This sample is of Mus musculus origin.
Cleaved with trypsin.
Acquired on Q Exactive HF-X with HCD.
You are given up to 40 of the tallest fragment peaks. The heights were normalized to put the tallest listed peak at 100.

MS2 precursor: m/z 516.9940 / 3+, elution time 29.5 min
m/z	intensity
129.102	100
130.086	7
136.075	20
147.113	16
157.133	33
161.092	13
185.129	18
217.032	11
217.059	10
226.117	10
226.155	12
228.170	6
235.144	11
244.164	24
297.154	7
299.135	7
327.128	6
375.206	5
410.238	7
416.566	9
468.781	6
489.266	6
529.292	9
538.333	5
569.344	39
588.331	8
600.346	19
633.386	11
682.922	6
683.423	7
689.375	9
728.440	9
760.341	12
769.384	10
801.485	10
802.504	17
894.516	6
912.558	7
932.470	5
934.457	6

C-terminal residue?
K = lysine.

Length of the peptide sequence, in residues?
It contains 14 residues.

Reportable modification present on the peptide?
No modification to report.

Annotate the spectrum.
[(147.113, "y(1) +K"), (244.164, "y(2) +P"), (375.206, "y(3) +M"), (600.346, "y(5) +PK"), (728.440, "y(6) +K"), (912.558, "y(8) +AI"), (569.344, "y(10)^2 +PQ"), (633.386, "y(11)^2 +K"), (682.922, "y(12)^2 +V"), (185.129, "b(2) +AL"), (129.102, "y(1)-18"), (130.086, "y(1)-17"), (226.155, "y(2)-18"), (157.133, "a(2)"), (297.154, "int(PQA)"), (410.238, "int(PQAI)"), (538.333, "int(PQAIK)"), (683.423, "y(12)^2 M+1")]

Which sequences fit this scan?
ALVKPQAIKPKMPK
Estimated confidence: high

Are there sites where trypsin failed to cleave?
1 left uncut: after K11.